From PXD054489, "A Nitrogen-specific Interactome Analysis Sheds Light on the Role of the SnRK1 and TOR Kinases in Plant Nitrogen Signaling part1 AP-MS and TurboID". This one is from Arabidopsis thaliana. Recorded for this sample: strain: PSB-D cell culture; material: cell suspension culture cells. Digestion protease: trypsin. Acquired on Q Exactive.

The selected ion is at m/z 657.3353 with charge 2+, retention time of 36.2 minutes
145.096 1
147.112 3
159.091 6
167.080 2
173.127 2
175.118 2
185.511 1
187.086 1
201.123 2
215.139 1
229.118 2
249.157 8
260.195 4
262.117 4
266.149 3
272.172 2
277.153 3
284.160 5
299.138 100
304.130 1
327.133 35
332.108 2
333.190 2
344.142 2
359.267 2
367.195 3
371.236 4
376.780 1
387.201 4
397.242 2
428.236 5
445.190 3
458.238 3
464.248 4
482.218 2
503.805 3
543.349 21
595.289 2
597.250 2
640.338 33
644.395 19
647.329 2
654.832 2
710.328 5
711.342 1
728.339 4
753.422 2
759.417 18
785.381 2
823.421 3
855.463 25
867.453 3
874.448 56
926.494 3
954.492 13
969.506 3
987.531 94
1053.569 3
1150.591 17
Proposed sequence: YYLDDTPSVIK (prob. 99%)
Mods: none
Precursor mass error: +0.7 ppm
Explained intensity: 71%
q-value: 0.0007
Order not shown by the fragments: P7-S8
Identified fragments: 299.14 a2, 987.53 y9, 874.45 y8, 327.13 b2, 543.35 y5, 644.40 y6, 759.42 y7, 1150.59 y10, 249.16 internal YL-CO, 284.16 internal PSV, 260.20 y2, 147.11 y1, 266.15 internal PSV-H2O, 445.19 internal LDDT, 277.15 internal YL, 397.24 internal PSVI, 332.11 internal DDT, 229.12 internal LD, 201.12 internal LD-CO, 344.14 internal LDD, 359.27 y3